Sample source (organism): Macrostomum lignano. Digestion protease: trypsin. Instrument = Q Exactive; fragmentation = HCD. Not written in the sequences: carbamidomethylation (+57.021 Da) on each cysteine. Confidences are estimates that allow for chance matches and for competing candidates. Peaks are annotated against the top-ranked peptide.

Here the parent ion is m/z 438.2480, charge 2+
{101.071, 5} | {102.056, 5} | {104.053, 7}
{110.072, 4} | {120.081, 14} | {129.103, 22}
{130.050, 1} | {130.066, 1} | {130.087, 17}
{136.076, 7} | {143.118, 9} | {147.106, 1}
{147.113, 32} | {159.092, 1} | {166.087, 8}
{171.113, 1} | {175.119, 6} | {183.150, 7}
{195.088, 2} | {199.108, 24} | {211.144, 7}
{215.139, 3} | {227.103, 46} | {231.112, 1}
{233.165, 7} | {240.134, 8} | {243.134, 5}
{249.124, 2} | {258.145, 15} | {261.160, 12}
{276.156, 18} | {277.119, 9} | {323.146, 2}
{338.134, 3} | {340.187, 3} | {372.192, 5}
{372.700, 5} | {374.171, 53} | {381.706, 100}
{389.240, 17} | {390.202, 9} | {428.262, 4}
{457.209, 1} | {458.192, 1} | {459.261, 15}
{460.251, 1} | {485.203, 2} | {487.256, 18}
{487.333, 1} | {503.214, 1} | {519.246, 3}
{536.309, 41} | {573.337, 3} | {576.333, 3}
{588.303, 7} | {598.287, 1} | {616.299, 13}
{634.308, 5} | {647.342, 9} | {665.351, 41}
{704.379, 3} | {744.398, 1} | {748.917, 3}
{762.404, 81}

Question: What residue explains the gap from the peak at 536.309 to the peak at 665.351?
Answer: The match is glutamate (E): gap 129.042, residue mass 129.043.

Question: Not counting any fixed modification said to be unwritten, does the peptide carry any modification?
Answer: No modification to report.

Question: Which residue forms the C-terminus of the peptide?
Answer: Lysine, symbol K.

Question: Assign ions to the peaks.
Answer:
| m/z | ion |
|---|---|
| 147.11 | y(1) |
| 276.16 | y(2) |
| 389.24 | y(3) |
| 536.31 | y(4) |
| 665.35 | y(5) |
| 762.40 | y(6) |
| 381.71 | y(6) 2+ |
| 211.14 | b(2) |
| 340.19 | b(3) |
| 487.26 | b(4) |
| 129.10 | y(1)-H2O |
| 130.09 | y(1)-NH3 |
| 258.15 | y(2)-H2O |
| 647.34 | y(5)-H2O |
| 744.40 | y(6)-H2O |
| 372.70 | y(6)-H2O 2+ |
| 183.15 | a(2) |
| 459.26 | a(4) |
| 199.11 | internal PE-CO |
| 215.14 | internal LE-CO |
| 227.10 | internal PE |
| 233.17 | internal FL-CO |
| 243.13 | internal LE |
| 249.12 | internal EF-CO |
| 261.16 | internal FL |
| 277.12 | internal EF |
| 372.19 | internal EFL-H2O |
| 374.17 | internal PEF |
| 390.20 | internal EFL |
| 519.25 | internal EFLE |
| 616.30 | internal PEFLE |
| 102.06 | imm E |
| 120.08 | imm F |

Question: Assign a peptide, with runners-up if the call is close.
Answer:
1. IPEFLEK, probability 99%

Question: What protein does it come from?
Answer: ML domain-containing protein (A0A1I8JM66), residues 2097 to 2103 (not unique: other genes encoding it, 2).